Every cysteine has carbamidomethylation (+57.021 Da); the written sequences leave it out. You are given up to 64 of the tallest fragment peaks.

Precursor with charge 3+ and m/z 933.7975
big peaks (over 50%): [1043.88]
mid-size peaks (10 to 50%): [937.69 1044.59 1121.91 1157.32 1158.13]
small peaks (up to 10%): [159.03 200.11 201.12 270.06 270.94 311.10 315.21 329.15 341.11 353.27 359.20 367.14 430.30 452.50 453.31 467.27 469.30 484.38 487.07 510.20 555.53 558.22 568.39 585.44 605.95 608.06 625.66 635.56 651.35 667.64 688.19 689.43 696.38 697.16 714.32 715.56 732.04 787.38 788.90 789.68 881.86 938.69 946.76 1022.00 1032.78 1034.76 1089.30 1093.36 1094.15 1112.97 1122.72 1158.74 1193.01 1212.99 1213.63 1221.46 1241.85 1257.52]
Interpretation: GTEAQAGVPDLLAPHSESTQSTHRPGR - 0.90
Formula: C116H187N39O42
Mass error: +0.4 ppm
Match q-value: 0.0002
Observed mass: 2798.371 Da
Residues the ladder does not order: G1-T2, E3-A4, P9-D10, L11-A13, P14-R24, P25-R27
Matched peaks: {"b2": 159.03, "b3-H2O": 270.06, "y3-H2O": 311.10, "y3": 329.15, "b4-H2O": 341.11, "b4": 359.20, "b5": 487.07, "b8": 714.32, "y14²⁺": 788.90, "y17²⁺": 937.69, "y19-H2O²⁺": 1034.76, "y19²⁺": 1043.88, "y20²⁺": 1093.36, "y21²⁺": 1121.91, "y22²⁺": 1157.32, "y23²⁺": 1221.46}

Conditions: Organism of origin: Methylorubrum extorquens PA1. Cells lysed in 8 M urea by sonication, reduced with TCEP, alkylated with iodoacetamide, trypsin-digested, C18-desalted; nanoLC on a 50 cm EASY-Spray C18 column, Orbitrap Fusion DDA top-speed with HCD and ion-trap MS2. Experimental condition: strain: PA1; material: bacterial cells. The proteins underwent trypsin digestion. Mass spectrometer: Orbitrap Fusion. Fragmentation method: HCD. Fragment masses are of low resolution, good to about 0.5 m/z.